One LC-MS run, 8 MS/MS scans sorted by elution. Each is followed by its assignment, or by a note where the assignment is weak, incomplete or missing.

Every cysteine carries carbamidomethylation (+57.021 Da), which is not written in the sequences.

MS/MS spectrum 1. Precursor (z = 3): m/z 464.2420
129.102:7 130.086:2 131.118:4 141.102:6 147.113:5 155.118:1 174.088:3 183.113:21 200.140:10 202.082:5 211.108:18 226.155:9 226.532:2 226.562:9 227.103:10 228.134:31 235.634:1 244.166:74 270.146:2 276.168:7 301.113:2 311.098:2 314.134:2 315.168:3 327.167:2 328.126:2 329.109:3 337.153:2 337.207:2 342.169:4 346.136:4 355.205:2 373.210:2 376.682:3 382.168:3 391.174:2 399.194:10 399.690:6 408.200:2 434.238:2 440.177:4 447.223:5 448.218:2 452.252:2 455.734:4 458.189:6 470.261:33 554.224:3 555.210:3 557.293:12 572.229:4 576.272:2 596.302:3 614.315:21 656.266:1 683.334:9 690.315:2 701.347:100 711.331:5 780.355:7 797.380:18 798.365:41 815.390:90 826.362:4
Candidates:
1. KKVDMVNQGDTR: possible, 55%
Fragment matches:
mz,ion
129.102,b2 2+
276.168,y2
337.153,y6-NH3 2+
448.218,y4
576.272,y5
690.315,y6
Further peaks fit a co-eluting peptide: INSGSPEPK, 2+, precursor 464.74. Ions: y1 147.113, b2 228.134, y2 244.166, b3 315.168, y3 373.210, y4 470.261, y5 557.293, y6 614.315, y7 701.347, y8 815.390

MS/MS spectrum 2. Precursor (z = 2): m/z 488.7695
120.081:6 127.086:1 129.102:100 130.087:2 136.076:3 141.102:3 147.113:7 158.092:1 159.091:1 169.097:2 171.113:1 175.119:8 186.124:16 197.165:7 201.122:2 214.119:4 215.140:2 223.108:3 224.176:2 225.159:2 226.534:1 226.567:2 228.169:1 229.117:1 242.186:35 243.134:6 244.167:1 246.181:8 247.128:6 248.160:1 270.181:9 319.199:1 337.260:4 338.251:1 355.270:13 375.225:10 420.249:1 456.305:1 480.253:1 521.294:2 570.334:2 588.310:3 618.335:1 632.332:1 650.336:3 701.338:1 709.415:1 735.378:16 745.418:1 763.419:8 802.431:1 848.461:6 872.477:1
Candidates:
1. NVLETTATK: probable, 90%
Bonds covered: 7 of 8
Order taken from the database: N1-V2
Fragment matches:
mz,ion
129.102,y1-H2O
130.087,y1-NH3
147.113,y1
186.124,a2
214.119,b2
248.160,y2
319.199,y3
420.249,y4
480.253,parent-NH3 2+
521.294,y5
650.336,y6
763.419,y7

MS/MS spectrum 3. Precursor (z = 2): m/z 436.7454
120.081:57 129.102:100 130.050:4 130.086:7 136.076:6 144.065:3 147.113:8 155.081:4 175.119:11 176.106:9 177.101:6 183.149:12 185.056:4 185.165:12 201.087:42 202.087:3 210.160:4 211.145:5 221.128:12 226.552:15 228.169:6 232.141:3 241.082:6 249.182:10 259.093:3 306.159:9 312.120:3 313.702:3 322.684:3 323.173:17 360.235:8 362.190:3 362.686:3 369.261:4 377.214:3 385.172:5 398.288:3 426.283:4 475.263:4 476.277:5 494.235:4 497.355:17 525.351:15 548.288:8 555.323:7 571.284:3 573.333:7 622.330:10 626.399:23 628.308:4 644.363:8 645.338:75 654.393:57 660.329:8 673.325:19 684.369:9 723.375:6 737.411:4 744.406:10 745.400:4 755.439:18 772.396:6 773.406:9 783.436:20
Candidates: unassigned

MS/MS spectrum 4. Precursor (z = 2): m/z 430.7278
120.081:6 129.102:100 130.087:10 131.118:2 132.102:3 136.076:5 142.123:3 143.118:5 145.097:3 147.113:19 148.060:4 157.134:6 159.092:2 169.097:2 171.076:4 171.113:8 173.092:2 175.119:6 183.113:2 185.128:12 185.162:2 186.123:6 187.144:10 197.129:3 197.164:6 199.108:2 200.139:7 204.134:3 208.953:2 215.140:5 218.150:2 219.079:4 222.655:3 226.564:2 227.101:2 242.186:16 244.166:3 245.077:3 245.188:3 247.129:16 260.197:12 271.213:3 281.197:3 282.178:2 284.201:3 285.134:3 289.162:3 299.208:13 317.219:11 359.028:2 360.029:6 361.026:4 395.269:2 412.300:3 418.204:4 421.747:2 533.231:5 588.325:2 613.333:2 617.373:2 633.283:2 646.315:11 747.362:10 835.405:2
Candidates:
1. ITLDENR: probable, 90%
Bonds covered: 6 of 6
Order taken from the database: none
Fragment matches:
mz,ion
175.119,y1
187.144,a2
197.129,b2-H2O
215.140,b2
289.162,y2
418.204,y3
533.231,y4
646.315,y5
747.362,y6

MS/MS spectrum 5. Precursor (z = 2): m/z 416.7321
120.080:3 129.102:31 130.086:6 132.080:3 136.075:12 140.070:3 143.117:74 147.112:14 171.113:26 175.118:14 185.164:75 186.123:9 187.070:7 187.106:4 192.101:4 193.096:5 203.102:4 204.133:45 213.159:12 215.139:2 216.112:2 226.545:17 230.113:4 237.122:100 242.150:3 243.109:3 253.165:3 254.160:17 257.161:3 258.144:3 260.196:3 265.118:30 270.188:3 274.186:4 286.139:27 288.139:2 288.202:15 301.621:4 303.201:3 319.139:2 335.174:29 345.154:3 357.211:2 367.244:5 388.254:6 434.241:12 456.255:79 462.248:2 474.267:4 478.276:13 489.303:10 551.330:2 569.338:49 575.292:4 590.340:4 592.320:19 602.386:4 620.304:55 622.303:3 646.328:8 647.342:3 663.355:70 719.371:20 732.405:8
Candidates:
1. IVGEVMGK: probable, 95%
Bonds covered: 6 of 7
Order taken from the database: G3-E4
Fragment matches:
mz,ion
129.102,y1-H2O
130.086,y1-NH3
147.112,y1
185.164,a2
186.123,y2-H2O
187.106,y2-NH3
204.133,y2
213.159,b2
286.139,internal VGE
335.174,y3
434.241,y4
620.304,y6
719.371,y7

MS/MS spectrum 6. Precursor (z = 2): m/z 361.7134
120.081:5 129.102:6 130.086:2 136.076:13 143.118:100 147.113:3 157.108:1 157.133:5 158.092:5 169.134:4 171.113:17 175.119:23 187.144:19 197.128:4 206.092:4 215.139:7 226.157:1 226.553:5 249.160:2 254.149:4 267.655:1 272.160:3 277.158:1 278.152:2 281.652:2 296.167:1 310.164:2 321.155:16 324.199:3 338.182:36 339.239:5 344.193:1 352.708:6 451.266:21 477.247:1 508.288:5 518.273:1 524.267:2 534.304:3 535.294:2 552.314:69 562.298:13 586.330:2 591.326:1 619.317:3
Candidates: none found

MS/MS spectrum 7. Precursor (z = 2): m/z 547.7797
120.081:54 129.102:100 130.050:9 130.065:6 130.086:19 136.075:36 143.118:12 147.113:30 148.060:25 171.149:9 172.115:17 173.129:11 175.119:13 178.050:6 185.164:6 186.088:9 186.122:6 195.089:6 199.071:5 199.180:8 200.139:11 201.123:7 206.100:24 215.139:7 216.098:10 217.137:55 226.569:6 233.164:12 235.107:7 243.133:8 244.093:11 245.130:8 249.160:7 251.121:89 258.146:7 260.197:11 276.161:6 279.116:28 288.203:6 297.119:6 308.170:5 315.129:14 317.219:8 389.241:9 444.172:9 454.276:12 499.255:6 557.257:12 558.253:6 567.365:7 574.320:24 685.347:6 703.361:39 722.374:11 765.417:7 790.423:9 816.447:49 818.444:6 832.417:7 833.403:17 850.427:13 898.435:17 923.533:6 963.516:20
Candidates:
1. MFIEGQEIK: confident, 98%
Bonds covered: 7 of 8
Order taken from the database: G5-Q6
Fragment matches:
mz,ion
120.081,immonium F
129.102,y1-H2O
130.086,y1-NH3
147.113,y1
251.121,a2
260.197,y2
279.116,b2
297.119,internal EGQ-H2O
315.129,internal EGQ
389.241,y3
444.172,internal EGQE
574.320,y5
685.347,y6-H2O
703.361,y6
816.447,y7
963.516,y8

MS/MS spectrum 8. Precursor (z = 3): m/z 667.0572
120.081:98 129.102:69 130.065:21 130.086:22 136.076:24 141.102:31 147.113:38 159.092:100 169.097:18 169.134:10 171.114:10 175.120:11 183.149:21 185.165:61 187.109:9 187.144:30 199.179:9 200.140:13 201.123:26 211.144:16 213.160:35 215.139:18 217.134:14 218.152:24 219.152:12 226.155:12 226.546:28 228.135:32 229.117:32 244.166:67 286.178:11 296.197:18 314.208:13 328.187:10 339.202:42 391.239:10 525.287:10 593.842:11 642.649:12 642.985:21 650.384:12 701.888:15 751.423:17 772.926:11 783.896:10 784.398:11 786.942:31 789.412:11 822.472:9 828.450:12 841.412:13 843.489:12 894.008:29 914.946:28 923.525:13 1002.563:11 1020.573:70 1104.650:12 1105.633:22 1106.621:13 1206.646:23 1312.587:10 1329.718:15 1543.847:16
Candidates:
1. LVTIAVGADSIREVIAFPK: probable, 90%
Bonds covered: 8 of 18
Order taken from the database: L1-V2, G7-A16
Fragment matches:
mz,ion
120.081,immonium F
129.102,y1-H2O
130.086,y1-NH3
147.113,y1
185.165,a2
213.160,b2
226.155,y2-H2O
228.135,internal AVG
244.166,y2
286.178,internal TIA
296.197,b3-H2O
314.208,b3
391.239,y3
701.888,y13 2+
751.423,y14 2+
786.942,y15 2+
822.472,b9-H2O
843.489,y16 2+
894.008,y17 2+

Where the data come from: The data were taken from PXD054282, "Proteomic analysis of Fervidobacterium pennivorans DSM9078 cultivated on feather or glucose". The sample was obtained from Fervidobacterium pennivorans DSM 9078. Conditions of this sample: strain: DSM 9078; genome: CP003260. Digestion enzyme: trypsin. Mass spectrometer: Orbitrap Exploris 480.